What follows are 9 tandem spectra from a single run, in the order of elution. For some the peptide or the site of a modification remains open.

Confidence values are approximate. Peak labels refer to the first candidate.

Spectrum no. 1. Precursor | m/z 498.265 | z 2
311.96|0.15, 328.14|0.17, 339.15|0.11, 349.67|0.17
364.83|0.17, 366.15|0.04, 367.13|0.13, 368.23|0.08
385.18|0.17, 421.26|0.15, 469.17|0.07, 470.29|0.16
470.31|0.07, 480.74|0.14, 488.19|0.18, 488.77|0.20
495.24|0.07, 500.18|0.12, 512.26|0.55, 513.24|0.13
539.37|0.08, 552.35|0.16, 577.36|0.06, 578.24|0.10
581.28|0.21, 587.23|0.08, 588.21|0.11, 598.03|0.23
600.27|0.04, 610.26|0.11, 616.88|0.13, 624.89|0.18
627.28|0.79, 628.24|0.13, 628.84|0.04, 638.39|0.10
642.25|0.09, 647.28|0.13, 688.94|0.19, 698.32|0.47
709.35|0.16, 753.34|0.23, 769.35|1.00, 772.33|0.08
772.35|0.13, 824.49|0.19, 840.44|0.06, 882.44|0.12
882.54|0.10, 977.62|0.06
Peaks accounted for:
m/z 512.26: y5
m/z 627.28: y6
m/z 698.32: y7
m/z 349.67: y7(2+)
m/z 769.35: y8
m/z 385.18: y8(2+)
m/z 882.44: y9
m/z 495.24: y5-NH3
m/z 610.26: y6-NH3
Best match: LIAADGGNHK - high, 99%
Modified residues: none | Matched intensity: 40% | Neutral mass: 994.515 Da

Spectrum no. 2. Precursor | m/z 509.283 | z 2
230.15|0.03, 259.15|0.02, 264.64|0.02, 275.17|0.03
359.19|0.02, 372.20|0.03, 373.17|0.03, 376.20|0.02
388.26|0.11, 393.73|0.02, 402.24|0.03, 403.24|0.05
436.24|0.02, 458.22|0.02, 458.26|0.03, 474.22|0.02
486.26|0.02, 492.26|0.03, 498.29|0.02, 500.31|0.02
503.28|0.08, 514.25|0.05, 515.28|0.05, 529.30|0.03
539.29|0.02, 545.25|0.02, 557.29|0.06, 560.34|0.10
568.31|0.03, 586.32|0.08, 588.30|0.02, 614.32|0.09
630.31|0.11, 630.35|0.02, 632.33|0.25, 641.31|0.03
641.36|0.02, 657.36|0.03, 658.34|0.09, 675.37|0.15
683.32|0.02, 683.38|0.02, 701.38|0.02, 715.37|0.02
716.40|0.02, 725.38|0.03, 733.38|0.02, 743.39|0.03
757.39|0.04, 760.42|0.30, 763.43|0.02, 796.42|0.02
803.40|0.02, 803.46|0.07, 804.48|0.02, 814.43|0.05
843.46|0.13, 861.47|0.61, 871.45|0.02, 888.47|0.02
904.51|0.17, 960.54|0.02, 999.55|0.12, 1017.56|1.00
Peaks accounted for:
m/z 275.17: y3
m/z 388.26: y4
m/z 503.28: y5
m/z 632.33: y6
m/z 760.42: y7
m/z 861.47: y8
m/z 960.54: y9
m/z 515.28: b5
m/z 630.31: b6
m/z 743.39: b7
m/z 372.20: b7(2+)
m/z 814.43: b8
m/z 871.45: b9
m/z 486.26: y5-NH3
m/z 614.32: y6-H2O
m/z 843.46: y8-H2O
m/z 725.38: b7-H2O
m/z 796.42: b8-H2O
m/z 230.15: a3
m/z 1017.56: parent
m/z 359.19: internal TKE
m/z 373.17: internal KED
m/z 474.22: internal TKED
Best match: GVTKEDLAGK - high, 99%
Modified residues: none | Matched intensity: 66% | Neutral mass: 1016.551 Da

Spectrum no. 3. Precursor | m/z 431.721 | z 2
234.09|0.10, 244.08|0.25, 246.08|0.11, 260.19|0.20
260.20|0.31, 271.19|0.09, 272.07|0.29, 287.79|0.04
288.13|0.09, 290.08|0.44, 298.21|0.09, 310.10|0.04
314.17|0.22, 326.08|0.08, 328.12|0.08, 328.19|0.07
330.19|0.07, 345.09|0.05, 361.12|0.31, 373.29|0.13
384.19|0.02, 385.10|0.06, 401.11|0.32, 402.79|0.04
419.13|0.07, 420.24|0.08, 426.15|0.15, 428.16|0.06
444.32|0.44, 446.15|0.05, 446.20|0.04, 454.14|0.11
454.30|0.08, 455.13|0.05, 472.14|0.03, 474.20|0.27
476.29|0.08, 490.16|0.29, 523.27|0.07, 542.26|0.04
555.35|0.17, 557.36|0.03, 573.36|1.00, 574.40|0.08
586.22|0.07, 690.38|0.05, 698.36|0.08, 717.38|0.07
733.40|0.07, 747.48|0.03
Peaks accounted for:
m/z 260.20: y2
m/z 373.29: y3
m/z 444.32: y4
m/z 573.36: y5
m/z 733.40: y6
m/z 290.08: b2
m/z 419.13: b3
m/z 490.16: b4
m/z 555.35: y5-H2O
m/z 272.07: b2-H2O
m/z 401.11: b3-H2O
m/z 298.21: internal AIL
m/z 361.12: internal C[Carbamidomethyl]EA
m/z 474.20: internal C[Carbamidomethyl]EAI
Best match: EC[Carbamidomethyl]EAILK - high, 99%
Modified residues: carbamidomethylation on C2 | Matched intensity: 59% | Neutral mass: 861.427 Da

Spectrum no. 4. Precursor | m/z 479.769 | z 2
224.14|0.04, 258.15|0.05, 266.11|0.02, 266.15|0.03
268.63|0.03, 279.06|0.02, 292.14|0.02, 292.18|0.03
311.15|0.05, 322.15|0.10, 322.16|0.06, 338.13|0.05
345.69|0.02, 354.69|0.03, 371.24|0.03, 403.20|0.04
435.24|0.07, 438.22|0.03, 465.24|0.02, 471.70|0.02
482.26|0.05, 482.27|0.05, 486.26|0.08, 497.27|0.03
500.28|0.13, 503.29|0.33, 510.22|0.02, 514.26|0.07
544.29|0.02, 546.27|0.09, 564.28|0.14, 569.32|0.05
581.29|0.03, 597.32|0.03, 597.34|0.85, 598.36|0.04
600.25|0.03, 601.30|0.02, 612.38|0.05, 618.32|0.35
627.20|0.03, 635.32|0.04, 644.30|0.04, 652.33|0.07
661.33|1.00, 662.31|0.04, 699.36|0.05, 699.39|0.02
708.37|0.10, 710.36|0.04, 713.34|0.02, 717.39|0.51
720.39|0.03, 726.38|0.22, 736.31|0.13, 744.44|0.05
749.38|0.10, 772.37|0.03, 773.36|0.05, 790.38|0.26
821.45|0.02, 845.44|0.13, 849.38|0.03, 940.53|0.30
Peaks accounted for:
m/z 503.29: y4
m/z 618.32: y5
m/z 717.39: y6
m/z 486.26: y4-NH3
m/z 601.30: y5-NH3
m/z 699.39: y6-H2O
m/z 224.14: b2-H2O
Best match: QIVDQSIR - fairly high, 90%
Modified residues: none | Matched intensity: 21% | Neutral mass: 957.523 Da
Probably co-isolated: AVEPELM[Oxidation]R, 2+, precursor 480.75. Ions: y2 322.15, y3 435.24, y4 564.28, y5 661.33, y6 790.38

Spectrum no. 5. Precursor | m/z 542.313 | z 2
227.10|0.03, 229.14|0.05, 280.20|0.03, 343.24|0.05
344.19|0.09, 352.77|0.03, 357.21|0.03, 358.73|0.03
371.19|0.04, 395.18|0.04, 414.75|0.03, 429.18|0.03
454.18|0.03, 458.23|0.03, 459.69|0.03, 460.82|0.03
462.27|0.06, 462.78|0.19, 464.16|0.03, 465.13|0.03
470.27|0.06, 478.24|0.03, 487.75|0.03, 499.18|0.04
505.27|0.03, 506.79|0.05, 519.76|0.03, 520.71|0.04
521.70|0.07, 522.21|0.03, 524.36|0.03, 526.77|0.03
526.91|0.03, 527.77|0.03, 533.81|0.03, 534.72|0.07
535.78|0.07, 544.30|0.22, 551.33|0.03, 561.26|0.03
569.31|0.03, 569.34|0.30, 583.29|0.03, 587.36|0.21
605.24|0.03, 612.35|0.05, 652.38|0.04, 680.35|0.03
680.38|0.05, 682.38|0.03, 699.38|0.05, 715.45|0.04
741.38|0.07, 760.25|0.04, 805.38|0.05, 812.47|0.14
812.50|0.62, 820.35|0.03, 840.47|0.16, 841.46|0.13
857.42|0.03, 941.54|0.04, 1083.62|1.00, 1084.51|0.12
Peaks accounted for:
m/z 343.24: y3
m/z 587.36: y5
m/z 715.45: y6
m/z 812.50: y7
m/z 941.54: y8
m/z 506.79: y9(2+)
m/z 741.38: b7
m/z 840.47: b8
m/z 462.27: y8-H2O(2+)
m/z 812.47: a8
m/z 533.81: parent-NH3(2+)
m/z 1083.62: parent
m/z 344.19: internal PFV
m/z 569.34: internal PKPFV
Best match: AAEPKPFVPK - high, 99%
Modified residues: none | Matched intensity: 55% | Neutral mass: 1082.611 Da

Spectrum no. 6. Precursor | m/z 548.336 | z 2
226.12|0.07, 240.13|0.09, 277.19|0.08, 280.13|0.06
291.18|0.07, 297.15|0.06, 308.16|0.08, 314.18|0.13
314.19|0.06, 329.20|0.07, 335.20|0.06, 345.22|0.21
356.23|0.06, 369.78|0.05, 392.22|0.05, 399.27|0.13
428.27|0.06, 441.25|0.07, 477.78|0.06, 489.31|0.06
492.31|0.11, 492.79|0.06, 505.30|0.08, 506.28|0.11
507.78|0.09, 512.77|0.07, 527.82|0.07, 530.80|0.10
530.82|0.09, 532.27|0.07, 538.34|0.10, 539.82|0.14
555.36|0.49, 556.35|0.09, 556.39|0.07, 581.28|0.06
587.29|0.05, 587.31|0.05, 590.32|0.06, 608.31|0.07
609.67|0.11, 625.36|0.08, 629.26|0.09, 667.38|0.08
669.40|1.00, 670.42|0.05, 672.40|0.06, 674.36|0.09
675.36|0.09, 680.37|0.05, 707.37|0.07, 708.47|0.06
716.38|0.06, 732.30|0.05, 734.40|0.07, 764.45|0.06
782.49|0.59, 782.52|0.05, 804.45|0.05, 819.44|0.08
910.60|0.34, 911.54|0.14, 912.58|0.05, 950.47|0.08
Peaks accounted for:
m/z 345.22: y3
m/z 555.36: y5
m/z 669.40: y6
m/z 335.20: y6(2+)
m/z 782.49: y7
m/z 910.60: y8
m/z 314.18: b3
m/z 538.34: y5-NH3
m/z 297.15: b3-NH3
m/z 539.82: parent-NH3(2+)
m/z 356.23: internal KIN
Best match: GQKINPIGLR - high, 99%
Modified residues: none | Matched intensity: 45% | Neutral mass: 1094.657 Da

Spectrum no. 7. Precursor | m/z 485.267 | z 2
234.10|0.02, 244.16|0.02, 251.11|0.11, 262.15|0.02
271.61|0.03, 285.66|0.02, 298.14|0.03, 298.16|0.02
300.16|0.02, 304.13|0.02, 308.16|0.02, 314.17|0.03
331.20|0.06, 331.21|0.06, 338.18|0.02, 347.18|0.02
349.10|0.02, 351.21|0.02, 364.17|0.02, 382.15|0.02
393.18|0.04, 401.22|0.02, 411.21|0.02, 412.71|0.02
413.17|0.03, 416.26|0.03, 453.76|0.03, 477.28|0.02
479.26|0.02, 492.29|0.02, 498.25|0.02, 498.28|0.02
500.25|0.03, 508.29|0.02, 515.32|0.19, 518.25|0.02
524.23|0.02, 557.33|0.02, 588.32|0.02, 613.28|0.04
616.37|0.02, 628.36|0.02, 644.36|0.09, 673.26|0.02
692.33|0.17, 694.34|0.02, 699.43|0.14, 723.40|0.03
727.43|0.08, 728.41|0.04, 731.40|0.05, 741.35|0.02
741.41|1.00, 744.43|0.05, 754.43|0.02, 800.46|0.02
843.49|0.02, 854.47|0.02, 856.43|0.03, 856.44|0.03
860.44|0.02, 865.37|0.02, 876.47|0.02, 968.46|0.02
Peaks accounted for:
m/z 244.16: y2
m/z 331.20: y3
m/z 515.32: y5
m/z 644.36: y6
m/z 741.41: y7
m/z 856.44: y8
m/z 314.17: y3-NH3
m/z 723.40: y7-H2O
m/z 308.16: b3-H2O
m/z 298.14: internal PEA
m/z 413.17: internal DPEA
Best match: IDPEALSPK - high, 99%
Modified residues: none | Matched intensity: 48% | Neutral mass: 968.519 Da

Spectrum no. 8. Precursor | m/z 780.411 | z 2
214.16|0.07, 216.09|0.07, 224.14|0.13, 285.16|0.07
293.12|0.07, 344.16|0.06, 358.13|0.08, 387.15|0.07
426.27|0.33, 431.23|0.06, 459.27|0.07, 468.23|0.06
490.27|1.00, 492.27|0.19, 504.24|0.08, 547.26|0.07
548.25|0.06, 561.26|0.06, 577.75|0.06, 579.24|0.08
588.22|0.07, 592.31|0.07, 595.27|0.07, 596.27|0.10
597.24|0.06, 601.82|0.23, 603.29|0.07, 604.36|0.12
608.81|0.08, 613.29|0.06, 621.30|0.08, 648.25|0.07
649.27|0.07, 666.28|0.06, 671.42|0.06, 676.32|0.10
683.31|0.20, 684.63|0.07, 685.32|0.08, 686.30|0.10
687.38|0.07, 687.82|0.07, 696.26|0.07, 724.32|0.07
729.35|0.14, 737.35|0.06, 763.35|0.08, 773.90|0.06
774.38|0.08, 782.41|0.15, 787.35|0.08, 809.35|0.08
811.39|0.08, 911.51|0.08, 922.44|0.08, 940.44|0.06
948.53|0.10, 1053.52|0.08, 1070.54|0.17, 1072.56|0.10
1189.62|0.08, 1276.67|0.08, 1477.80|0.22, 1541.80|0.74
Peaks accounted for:
m/z 490.27: y4
m/z 1189.62: y11
m/z 613.29: b5
m/z 787.35: b7
m/z 1070.54: b10
m/z 224.14: b2-H2O
m/z 940.44: b9-NH3
m/z 1053.52: b10-NH3
m/z 214.16: a2
m/z 344.16: internal PVM[Oxidation]
Best match: QIENQSSGIIPVM[Oxidation]K - fairly high, 90%
Modified residues: oxidation on M13 | Matched intensity: 24% | Neutral mass: 1558.807 Da

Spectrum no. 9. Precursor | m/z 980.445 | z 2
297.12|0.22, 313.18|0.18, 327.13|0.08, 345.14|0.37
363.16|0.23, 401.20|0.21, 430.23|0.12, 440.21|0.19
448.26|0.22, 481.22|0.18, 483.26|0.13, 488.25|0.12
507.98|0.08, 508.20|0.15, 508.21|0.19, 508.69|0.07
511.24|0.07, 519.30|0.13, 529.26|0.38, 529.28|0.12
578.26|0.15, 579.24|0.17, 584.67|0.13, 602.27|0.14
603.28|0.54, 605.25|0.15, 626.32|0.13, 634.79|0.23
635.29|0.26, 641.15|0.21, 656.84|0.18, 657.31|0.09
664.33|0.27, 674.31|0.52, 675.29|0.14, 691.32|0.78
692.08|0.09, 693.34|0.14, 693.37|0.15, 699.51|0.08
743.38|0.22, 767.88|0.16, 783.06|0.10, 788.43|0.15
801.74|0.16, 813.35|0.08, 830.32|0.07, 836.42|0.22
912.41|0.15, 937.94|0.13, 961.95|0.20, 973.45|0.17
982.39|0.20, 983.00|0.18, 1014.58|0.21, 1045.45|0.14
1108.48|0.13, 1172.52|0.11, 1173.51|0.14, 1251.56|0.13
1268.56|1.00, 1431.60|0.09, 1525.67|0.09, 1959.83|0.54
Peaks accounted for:
m/z 813.35: y7
m/z 1268.56: y11
m/z 634.79: y11(2+)
m/z 1431.60: y12
m/z 401.20: b4
m/z 529.26: b6
m/z 1251.56: y11-NH3
m/z 440.21: b5-H2O
m/z 674.31: b7-H2O
m/z 345.14: internal ASEG
m/z 635.29: y11(2+) iso1
Best match: IASEGAYPPFNYM[Oxidation]SPDGK - low, 60%
Neutral mass: 1958.875 Da

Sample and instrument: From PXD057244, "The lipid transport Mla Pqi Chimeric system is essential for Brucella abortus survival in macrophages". Organism(s): Brucella abortus. Sample details: material: cell lysate; extract: Strep-tag affinity pull-down of MpcA (MagStrep XT beads). Digested with trypsin. Measurements were performed with timsTOF Pro as the instrument.